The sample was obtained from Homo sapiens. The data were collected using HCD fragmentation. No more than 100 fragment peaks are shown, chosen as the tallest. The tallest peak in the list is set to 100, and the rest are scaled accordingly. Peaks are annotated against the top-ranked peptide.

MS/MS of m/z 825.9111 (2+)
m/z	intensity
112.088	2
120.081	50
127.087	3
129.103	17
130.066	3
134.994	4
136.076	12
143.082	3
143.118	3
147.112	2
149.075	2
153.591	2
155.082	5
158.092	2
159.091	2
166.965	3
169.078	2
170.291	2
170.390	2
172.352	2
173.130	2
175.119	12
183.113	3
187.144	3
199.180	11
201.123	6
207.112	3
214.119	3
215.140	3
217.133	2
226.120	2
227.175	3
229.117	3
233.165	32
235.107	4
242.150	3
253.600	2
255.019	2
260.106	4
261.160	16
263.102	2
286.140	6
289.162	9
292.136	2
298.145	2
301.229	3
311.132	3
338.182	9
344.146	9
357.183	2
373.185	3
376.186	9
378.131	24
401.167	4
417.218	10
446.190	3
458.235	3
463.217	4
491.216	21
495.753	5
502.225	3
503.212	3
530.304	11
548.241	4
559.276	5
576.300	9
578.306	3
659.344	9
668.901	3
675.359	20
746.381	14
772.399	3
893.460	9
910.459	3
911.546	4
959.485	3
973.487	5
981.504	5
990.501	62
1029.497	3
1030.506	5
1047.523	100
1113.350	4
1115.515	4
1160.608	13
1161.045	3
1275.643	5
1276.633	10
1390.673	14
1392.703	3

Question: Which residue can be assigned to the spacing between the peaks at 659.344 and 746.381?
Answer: That is a gap of 87.037, so it matches serine (S) (residue mass 87.032).

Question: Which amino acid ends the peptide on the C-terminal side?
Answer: Residue: arginine (R).

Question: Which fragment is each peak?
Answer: 175.119: y1; 289.162: y2; 417.218: y3; 530.304: y4; 659.344: y5; 746.381: y6; 893.460: y7; 990.501: y8; 495.753: y8²⁺; 1047.523: y9; 1160.608: y10; 1275.643: y11; 1390.673: y12; 261.160: b2; 376.186: b3; 491.216: b4; 158.092: y1-NH3; 973.487: y8-NH3; 1029.497: y9-H2O; 1030.506: y9-NH3; 233.165: a2; 463.217: a4; 127.087: int. GP-CO; 155.082: int. GP; 201.123: int. DL-CO; 207.112: int. FS-CO; 229.117: int. DL; 235.107: int. FS; 242.150: int. LQ; 263.102: int. FD; 286.140: int. DLG; 344.146: int. DDL; 378.131: int. FDD; 401.167: int. DDLG; 112.088: imm(R-NH3); 120.081: imm(F)

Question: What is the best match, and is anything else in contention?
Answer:
1) LFDDLGPFSELQNR, probability 99%

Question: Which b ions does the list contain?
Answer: b2, b3 and b4.

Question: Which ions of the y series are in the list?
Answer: y1, y2, y3, y4, y5, y6, y7, y8, y9, y10, y11 and y12.

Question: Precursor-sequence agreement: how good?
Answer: With a calculated m/z of 825.9097, the error comes to +1.6 ppm.

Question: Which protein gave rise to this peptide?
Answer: DnaJ homolog subfamily B member 2 (DNAJB2, P25686), residues 116 to 129.